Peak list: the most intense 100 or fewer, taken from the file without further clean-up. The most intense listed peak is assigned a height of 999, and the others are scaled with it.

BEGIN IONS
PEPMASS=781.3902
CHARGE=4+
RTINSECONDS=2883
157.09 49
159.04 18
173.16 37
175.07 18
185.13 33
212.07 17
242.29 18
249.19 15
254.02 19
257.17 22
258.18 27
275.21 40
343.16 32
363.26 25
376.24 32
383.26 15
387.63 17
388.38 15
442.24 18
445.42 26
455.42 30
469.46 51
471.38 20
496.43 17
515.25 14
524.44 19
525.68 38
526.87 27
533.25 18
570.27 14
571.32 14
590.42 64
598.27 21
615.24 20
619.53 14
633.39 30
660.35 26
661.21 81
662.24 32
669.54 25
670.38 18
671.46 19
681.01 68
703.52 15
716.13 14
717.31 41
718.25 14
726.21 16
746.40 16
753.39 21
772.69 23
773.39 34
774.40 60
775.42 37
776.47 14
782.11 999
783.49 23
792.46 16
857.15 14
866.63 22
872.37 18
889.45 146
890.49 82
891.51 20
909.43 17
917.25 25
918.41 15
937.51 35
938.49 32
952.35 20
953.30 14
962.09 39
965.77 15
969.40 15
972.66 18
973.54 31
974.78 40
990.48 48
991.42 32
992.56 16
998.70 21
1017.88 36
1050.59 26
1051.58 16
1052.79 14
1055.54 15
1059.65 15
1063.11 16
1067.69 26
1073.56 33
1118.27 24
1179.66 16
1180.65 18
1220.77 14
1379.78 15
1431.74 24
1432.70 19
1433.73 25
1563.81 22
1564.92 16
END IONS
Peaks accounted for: 275.21 (y2+ +QK) | 376.24 (y3+ +T) | 598.27 (y5+ +AC(triox)) | 792.46 (y7+ +GH) | 889.45 (y8+ +P) | 445.42 (y8++) | 990.48 (y9+ +T) | 1431.74 (y13+) | 972.66 (y18++) | 185.13 (b2+ +AL) | 661.21 (b6+) | 774.40 (b7+ +I) | 937.51 (b8+ +Y) | 469.46 (b8++) | 1050.59 (b9+ +L) | 1179.66 (b10+ +E) | 590.42 (b10++) | 669.54 (b12++ +GT) | 1563.81 (b14+ +LL) | 952.35 (b17++ +KPN) | 257.17 (y2-H2O+) | 258.18 (y2-NH3+) | 717.31 (y6-H2O+) | 872.37 (y8-NH3+) | 773.39 (b14-H2O++) | 157.09 (a2+) | 746.40 (a7+) | 909.43 (a8+) | 662.24 (b6+ isotope) | 718.25 (y6-H2O+ isotope) | 890.49 (y8+ isotope) | 991.42 (y9+ isotope) | 1051.58 (b9+ isotope) | 1432.70 (y13+ isotope) | 1564.92 (b14+ isotope)
Possible peptides: {"ALSDHHIYLEGTLLKPNMVTPGHAC(triox)TQK": "probable"}
Modifications: trioxidation on C25; Calculated mass: 3121.5325 Da; Precursor mass error: -0.3 ppm; Share of listed intensity explained: 34%; Bond coverage: 16 of 27; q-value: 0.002; From protein: Fructose-bisphosphate aldolase A (ALDOA, P04075); Observed mass: 3121.532 Da; Residues the ladder does not order: A1-L2, S3-H6, G11-T12, P16-N17, M18-V19, G22-H23, A24-C25, Q27-K28

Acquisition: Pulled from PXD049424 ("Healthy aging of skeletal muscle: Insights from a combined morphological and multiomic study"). The sample was obtained from Homo sapiens. Recorded for this sample: material: skeletal muscle biopsy; clinical group: healthy (no neuromuscular disorder); extract: whole tissue protein lysate, tryptic digest. The digest was prepared with trypsin. Run on Orbitrap Fusion Lumos, fragmented with HCD. MS2 resolution: low (0.5 m/z tolerance).